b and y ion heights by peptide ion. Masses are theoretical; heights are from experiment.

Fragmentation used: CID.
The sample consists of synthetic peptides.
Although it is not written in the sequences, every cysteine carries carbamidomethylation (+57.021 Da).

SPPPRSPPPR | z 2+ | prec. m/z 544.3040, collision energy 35
Peak: 175.119 / 5 y1
Peak: 185.092 / 7 b2
Peak: 268.153 / 1 b5 2+
Peak: 272.172 / 2 y2
Peak: 282.145 / 1 b3
Peak: 311.669 / 2 b6 2+
Peak: 355.209 / 2 y6 2+
Peak: 360.195 / 5 b7 2+
Peak: 369.224 / 3 y3
Peak: 403.735 / 3 y7 2+
Peak: 408.722 / 9 b8 2+
Peak: 452.262 / 32 y8 2+
Peak: 457.248 / 3 b9 2+
Peak: 466.277 / 42 y4
Peak: 500.788 / 24 y9 2+
Peak: 535.299 / 100 b5
Peak: 553.309 / 18 y5
Peak: 622.331 / 14 b6
Peak: 709.410 / 1 y6
Peak: 719.383 / 3 b7
Peak: 806.463 / 11 y7
Peak: 903.516 / 9 y8
Peak: 913.489 / 8 b9

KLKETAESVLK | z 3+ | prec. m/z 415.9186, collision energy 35
Peak: 147.113 / 14 y1
Peak: 242.186 / 14 b2
Peak: 260.197 / 7 y2
Peak: 336.208 / 7 b6 2+
Peak: 446.297 / 29 y4
Peak: 493.779 / 7 b9 2+
Peak: 502.785 / 21 y9 2+
Peak: 550.322 / 29 b10 2+
Peak: 559.327 / 100 y10 2+
Peak: 575.340 / 36 y5
Peak: 646.377 / 14 y6

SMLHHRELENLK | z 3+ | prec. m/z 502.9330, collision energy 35
Peak: 147.113 / 1 y1
Peak: 219.080 / 10 b2
Peak: 260.197 / 1 y2
Peak: 332.164 / 1 b3
Peak: 374.240 / 4 y3
Peak: 381.695 / 6 b6 2+
Peak: 446.216 / 12 b7 2+
Peak: 451.259 / 10 y7 2+
Peak: 469.223 / 10 b4
Peak: 519.788 / 52 y8 2+
Peak: 567.280 / 8 b9 2+
Peak: 588.318 / 65 y9 2+
Peak: 606.282 / 4 b5
Peak: 616.366 / 6 y5
Peak: 624.301 / 38 b10 2+
Peak: 644.860 / 100 y10 2+
Peak: 680.843 / 25 b11 2+
Peak: 710.380 / 4 y11 2+
Peak: 745.409 / 4 y6
Peak: 762.383 / 1 b6
Peak: 1038.569 / 1 y8

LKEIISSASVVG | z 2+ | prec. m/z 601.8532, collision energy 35
Peak: 175.108 / 14 y2
Peak: 242.186 / 14 b2
Peak: 361.208 / 7 y4
Peak: 371.229 / 14 b3
Peak: 432.245 / 21 y5
Peak: 484.313 / 36 b4
Peak: 514.803 / 29 b10 2+
Peak: 519.277 / 29 y6
Peak: 545.311 / 36 y11 2+
Peak: 564.337 / 100 b11 2+
Peak: 684.429 / 29 b6
Peak: 719.393 / 29 y8
Peak: 771.461 / 14 b7
Peak: 842.498 / 43 b8
Peak: 961.520 / 7 y10
Peak: 1028.599 / 93 b10

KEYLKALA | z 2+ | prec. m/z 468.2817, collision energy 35
Peak: 203.139 / 15 y2
Peak: 258.145 / 12 b2
Peak: 274.176 / 5 y3
Peak: 367.216 / 5 b6 2+
Peak: 402.271 / 18 y4
Peak: 404.234 / 2 y7 2+
Peak: 421.208 / 10 b3
Peak: 423.758 / 100 b7 2+
Peak: 515.355 / 10 y5
Peak: 534.292 / 30 b4
Peak: 662.387 / 40 b5
Peak: 678.419 / 60 y6
Peak: 733.424 / 20 b6
Peak: 807.461 / 85 y7
Peak: 846.508 / 2 b7

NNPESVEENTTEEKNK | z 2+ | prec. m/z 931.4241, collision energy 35
Peak: 389.251 / 2 y3
Peak: 455.188 / 1 b4
Peak: 518.293 / 5 y4
Peak: 542.221 / 2 b5
Peak: 641.289 / 1 b6
Peak: 647.336 / 3 y5
Peak: 704.334 / 4 y12 2+
Peak: 748.384 / 5 y6
Peak: 768.855 / 2 y13 2+
Peak: 770.332 / 2 b7
Peak: 817.381 / 100 y14 2+
Peak: 849.431 / 6 y7
Peak: 858.371 / 1 b15 2+
Peak: 874.403 / 8 y15 2+
Peak: 899.374 / 3 b8
Peak: 963.474 / 11 y8
Peak: 1013.417 / 1 b9
Peak: 1092.517 / 10 y9
Peak: 1114.465 / 1 b10
Peak: 1221.559 / 20 y10
Peak: 1320.628 / 6 y11
Peak: 1344.555 / 1 b12
Peak: 1407.660 / 10 y12
Peak: 1473.598 / 2 b13
Peak: 1536.702 / 2 y13
Peak: 1601.693 / 1 b14
Peak: 1633.755 / 6 y14

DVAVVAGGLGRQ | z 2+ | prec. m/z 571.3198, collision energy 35
Peak: 215.103 / 7 b2
Peak: 286.140 / 21 b3
Peak: 303.178 / 17 y2
Peak: 329.685 / 1 y7 2+
Peak: 360.199 / 45 y3
Peak: 379.219 / 3 y8 2+
Peak: 385.208 / 27 b4
Peak: 428.754 / 3 y9 2+
Peak: 464.272 / 10 y10 2+
Peak: 473.283 / 10 y4
Peak: 484.277 / 31 b5
Peak: 498.285 / 41 b11 2+
Peak: 513.806 / 23 y11 2+
Peak: 530.305 / 24 y5
Peak: 555.314 / 73 b6
Peak: 587.326 / 56 y6
Peak: 612.335 / 20 b7
Peak: 658.363 / 35 y7
Peak: 669.357 / 11 b8
Peak: 757.432 / 46 y8
Peak: 782.441 / 44 b9
Peak: 839.462 / 21 b10
Peak: 856.500 / 7 y9
Peak: 927.537 / 6 y10
Peak: 995.563 / 100 b11

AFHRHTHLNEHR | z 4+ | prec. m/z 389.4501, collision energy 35
Peak: 156.593 / 3 y2 2+
Peak: 175.119 / 9 y1
Peak: 219.113 / 5 b2
Peak: 221.114 / 2 y3 2+
Peak: 256.640 / 2 b4 2+
Peak: 269.140 / 1 y6 3+
Peak: 278.135 / 4 y4 2+
Peak: 296.484 / 3 b7 3+
Peak: 302.823 / 4 y7 3+
Peak: 312.178 / 22 y2
Peak: 325.169 / 3 b5 2+
Peak: 334.677 / 41 y5 2+
Peak: 348.509 / 5 y8 3+
Peak: 356.172 / 2 b3
Peak: 372.193 / 38 b9 3+
Peak: 375.693 / 4 b6 2+
Peak: 400.543 / 8 y9 3+
Peak: 403.207 / 6 y6 2+
Peak: 415.207 / 7 b10 3+
Peak: 441.220 / 16 y3
Peak: 444.223 / 21 b7 2+
Peak: 446.229 / 100 y10 3+
Peak: 453.731 / 5 y7 2+
Peak: 460.894 / 9 b11 3+
Peak: 495.252 / 18 y11 3+
Peak: 500.765 / 6 b8 2+
Peak: 512.273 / 3 b4
Peak: 522.260 / 5 y8 2+
Peak: 555.263 / 8 y4
Peak: 557.786 / 10 b9 2+
Peak: 622.308 / 8 b10 2+
Peak: 668.347 / 2 y5

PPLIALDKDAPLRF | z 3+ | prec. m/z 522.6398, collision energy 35
Peak: 166.086 / 2 y1
Peak: 266.666 / 10 y4 2+
Peak: 308.197 / 3 b3
Peak: 322.187 / 2 y2
Peak: 421.281 / 8 b4
Peak: 423.745 / 20 y7 2+
Peak: 424.766 / 5 b8 2+
Peak: 435.271 / 6 y3
Peak: 481.259 / 6 y8 2+
Peak: 482.279 / 30 b9 2+
Peak: 492.318 / 12 b5
Peak: 532.324 / 45 y4
Peak: 537.801 / 2 y9 2+
Peak: 573.319 / 6 y10 2+
Peak: 603.361 / 44 y5
Peak: 605.402 / 17 b6
Peak: 622.866 / 4 b12 2+
Peak: 629.861 / 13 y11 2+
Peak: 686.403 / 23 y12 2+
Peak: 700.917 / 10 b13 2+
Peak: 718.388 / 43 y6
Peak: 720.429 / 37 b7
Peak: 734.930 / 100 y13 2+
Peak: 846.483 / 3 y7
Peak: 848.524 / 9 b8
Peak: 961.510 / 2 y8

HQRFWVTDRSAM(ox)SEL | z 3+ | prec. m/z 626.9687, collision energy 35
Peak: 348.177 / 1 y3
Peak: 378.190 / 5 b5 2+
Peak: 427.725 / 13 b6 2+
Peak: 462.708 / 1 y8 2+
Peak: 478.248 / 4 b7 2+
Peak: 495.212 / 3 y4
Peak: 513.232 / 3 y9 2+
Peak: 535.762 / 11 b8 2+
Peak: 569.294 / 3 b4
Peak: 613.812 / 4 b9 2+
Peak: 657.329 / 1 b10 2+
Peak: 692.847 / 9 b11 2+
Peak: 755.374 / 4 b5
Peak: 766.365 / 36 b12 2+
Peak: 807.391 / 7 y13 2+
Peak: 809.382 / 11 y7
Peak: 854.442 / 4 b6
Peak: 871.420 / 19 y14 2+
Peak: 874.402 / 100 b14 2+
Peak: 924.409 / 3 y8
Peak: 1025.457 / 5 y9
Peak: 1070.517 / 1 b8

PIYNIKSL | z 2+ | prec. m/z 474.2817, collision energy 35
Peak: 211.144 / 26 b2
Peak: 219.134 / 19 y2
Peak: 347.229 / 10 y3
Peak: 365.218 / 3 b6 2+
Peak: 374.207 / 10 b3
Peak: 408.734 / 20 b7 2+
Peak: 425.755 / 1 y7 2+
Peak: 460.313 / 9 y4
Peak: 488.250 / 7 b4
Peak: 574.356 / 13 y5
Peak: 601.334 / 27 b5
Peak: 729.429 / 23 b6
Peak: 737.419 / 100 y6
Peak: 816.461 / 4 b7
Peak: 850.503 / 7 y7

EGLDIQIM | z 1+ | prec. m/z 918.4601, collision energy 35
Peak: 391.201 / 7 y3
Peak: 415.182 / 3 b4
Peak: 528.266 / 6 b5
Peak: 656.325 / 41 b6
Peak: 732.396 / 2 y6
Peak: 769.409 / 100 b7

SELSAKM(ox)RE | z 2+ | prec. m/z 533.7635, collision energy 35
Peak: 217.082 / 18 b2
Peak: 304.162 / 4 y2
Peak: 330.166 / 7 b3
Peak: 369.184 / 14 y6 2+
Peak: 417.198 / 18 b4
Peak: 425.726 / 100 y7 2+
Peak: 451.197 / 18 y3
Peak: 460.237 / 25 b8 2+
Peak: 488.235 / 7 b5
Peak: 490.247 / 7 y8 2+
Peak: 579.292 / 14 y4
Peak: 650.329 / 18 y5
Peak: 737.361 / 39 y6
Peak: 850.445 / 14 y7